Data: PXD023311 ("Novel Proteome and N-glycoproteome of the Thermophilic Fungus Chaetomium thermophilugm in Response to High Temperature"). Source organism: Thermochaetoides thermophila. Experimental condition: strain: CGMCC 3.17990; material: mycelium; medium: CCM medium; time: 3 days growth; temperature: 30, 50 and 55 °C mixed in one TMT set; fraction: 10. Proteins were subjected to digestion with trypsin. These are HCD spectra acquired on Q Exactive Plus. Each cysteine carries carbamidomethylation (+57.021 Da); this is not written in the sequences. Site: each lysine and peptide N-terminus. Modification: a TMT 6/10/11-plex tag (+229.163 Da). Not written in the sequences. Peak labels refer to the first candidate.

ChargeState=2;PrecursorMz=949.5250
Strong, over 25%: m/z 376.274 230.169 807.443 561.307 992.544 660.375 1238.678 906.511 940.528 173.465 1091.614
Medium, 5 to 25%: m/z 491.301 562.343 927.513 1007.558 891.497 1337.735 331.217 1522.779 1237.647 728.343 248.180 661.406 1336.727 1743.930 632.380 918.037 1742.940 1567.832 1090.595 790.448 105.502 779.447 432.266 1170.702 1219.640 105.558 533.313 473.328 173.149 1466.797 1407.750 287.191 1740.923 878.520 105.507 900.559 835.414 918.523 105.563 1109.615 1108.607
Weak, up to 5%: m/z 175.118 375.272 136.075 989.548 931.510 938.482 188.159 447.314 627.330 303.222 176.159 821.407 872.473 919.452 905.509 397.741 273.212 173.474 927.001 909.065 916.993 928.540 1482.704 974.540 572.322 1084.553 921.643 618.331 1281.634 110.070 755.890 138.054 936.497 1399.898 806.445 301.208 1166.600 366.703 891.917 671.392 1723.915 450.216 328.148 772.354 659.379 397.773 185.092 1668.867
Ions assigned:
376.274	y1 +K
491.301	y2 +D
562.343	y3 +A
661.406	y4 +V
790.448	y5 +E
891.497	y6 +T
992.544	y7 +T
1091.614	y8 +V
1238.678	y9 +F
1466.797	y11 +EV
1567.832	y12 +T
331.217	b1 +T
432.266	b2 +T
561.307	b3 +E
660.375	b4 +V
807.443	b5 +F
906.511	b6 +V
1007.558	b7 +T
1108.607	b8 +T
1237.647	b9 +E
1336.727	b10 +V
1407.750	b11 +A
1522.779	b12 +D
974.540	y7-H2O
989.548	b7-H2O
1090.595	b8-H2O
1219.640	b9-H2O
303.222	a1
533.313	a3
632.380	a4
779.447	a5
878.520	a6
940.528	p-H2O^2
230.169	intact tag
1109.615	b8 13C
1337.735	b10 13C
Peptide candidates:
  TTEVFVTTEVADK, 99%
PTMs: only the fixed ones
Chemical formula: C79[13C]8H142N16[15N]2O28
Calculated monoisotopic mass: 1897.0450 Da
Precursor error: -5.0 ppm
Explained intensity: 71%
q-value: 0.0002
Neutral mass: 1897.035 Da